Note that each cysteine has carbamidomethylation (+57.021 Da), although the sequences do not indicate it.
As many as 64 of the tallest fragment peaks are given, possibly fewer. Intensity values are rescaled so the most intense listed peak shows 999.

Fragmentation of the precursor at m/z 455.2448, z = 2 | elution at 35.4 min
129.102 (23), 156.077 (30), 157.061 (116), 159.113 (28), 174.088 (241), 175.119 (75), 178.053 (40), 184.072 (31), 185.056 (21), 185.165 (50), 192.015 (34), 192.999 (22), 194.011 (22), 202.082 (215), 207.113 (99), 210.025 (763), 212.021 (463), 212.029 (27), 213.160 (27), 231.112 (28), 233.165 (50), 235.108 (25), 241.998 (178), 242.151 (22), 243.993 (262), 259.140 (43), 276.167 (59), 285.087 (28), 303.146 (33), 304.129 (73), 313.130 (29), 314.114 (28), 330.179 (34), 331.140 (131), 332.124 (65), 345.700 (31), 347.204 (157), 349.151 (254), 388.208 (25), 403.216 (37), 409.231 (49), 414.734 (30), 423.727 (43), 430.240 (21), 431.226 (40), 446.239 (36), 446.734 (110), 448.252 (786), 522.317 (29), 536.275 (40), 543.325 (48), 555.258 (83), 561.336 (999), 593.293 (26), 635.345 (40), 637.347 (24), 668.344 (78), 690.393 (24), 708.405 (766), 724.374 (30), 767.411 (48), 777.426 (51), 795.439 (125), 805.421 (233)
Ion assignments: 175.12 -> y1; 276.17 -> y2; 347.20 -> y3; 448.25 -> y4; 561.34 -> y5; 708.41 -> y6; 795.44 -> y7; 202.08 -> b2; 349.15 -> b3; 259.14 -> y2-NH3; 330.18 -> y3-NH3; 430.24 -> y4-H2O; 431.23 -> y4-NH3; 543.33 -> y5-H2O; 690.39 -> y6-H2O; 345.70 -> y6-H2O++; 777.43 -> y7-H2O; 184.07 -> b2-H2O; 185.06 -> b2-NH3; 331.14 -> b3-H2O; 332.12 -> b3-NH3; 174.09 -> a2; 446.24 -> precursor-H2O++; 446.73 -> precursor-NH3++; 207.11 -> internal SF-CO; 235.11 -> internal SF
Proposed sequence: NSFLTATR
Confidence in the match: secure, 99%
PTMs: none
Backbone bonds with an ion: 7 of 7
From protein: Large ribosomal subunit assembly factor BipA (typA, A0A916KNG6)
Location: 456-463
Order not fixed by the main ion series: none

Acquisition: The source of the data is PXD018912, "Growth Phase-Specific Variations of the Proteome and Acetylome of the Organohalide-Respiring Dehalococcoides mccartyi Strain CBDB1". Derived from Dehalococcoides mccartyi CBDB1. The study examines how the proteome and the lysine acetylome of the organohalide-respiring bacterium Dehalococcoides mccartyi strain CBDB1 change across growth phases when it grows on 1,2,3-trichlorobenzene. Triplicate cultures were harvested in exponential and stationary phase. A second experiment also covered the inoculum and a control culture without electron acceptor, alongside transcript quantification of reductive dehalogenase genes. Experimental condition: strain: CBDB1; material: cells; medium: carbonate-buffered synthetic medium with acetate, hydrogen and 1,2,3-trichlorobenzene. Proteolysis was carried out with trypsin.